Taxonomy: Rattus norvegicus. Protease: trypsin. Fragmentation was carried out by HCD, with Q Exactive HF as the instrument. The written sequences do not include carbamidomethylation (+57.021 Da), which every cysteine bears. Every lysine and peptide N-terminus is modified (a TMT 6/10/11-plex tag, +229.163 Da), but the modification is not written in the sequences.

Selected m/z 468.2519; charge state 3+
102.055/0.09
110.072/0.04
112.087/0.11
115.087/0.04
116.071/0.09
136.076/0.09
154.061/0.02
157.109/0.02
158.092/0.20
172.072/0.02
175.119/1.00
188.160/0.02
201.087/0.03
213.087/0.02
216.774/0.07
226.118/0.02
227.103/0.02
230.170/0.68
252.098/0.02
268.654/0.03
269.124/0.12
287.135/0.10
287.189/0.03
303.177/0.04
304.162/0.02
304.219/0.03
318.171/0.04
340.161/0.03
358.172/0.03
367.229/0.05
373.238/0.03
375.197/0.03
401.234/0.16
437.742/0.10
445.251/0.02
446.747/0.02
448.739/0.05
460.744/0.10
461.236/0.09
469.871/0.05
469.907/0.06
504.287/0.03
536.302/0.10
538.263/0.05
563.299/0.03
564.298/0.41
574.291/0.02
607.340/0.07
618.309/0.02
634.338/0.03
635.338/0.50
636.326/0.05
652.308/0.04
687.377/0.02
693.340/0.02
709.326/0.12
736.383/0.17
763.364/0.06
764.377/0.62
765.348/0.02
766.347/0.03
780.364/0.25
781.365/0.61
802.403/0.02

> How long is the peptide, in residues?
Residue count: 10.

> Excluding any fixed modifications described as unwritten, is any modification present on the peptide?
No reportable modification.

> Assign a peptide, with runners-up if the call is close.
HHPDLEAQAR 98%

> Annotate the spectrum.
175.119	y1 +R
445.251	y4 +AQA
574.291	y5 +E
687.377	y6 +L
802.403	y7 +D
367.229	b1 +H
504.287	b2 +H
157.109	y1-H2O
158.092	y1-NH3
102.055	immonium E
110.072	immonium H
112.087	immonium R-NH3
230.170	tag ion

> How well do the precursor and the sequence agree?
Theory gives m/z 468.2511; the error is then +1.6 ppm.

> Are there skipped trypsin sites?
There are none.

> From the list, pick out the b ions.
b1 and b2.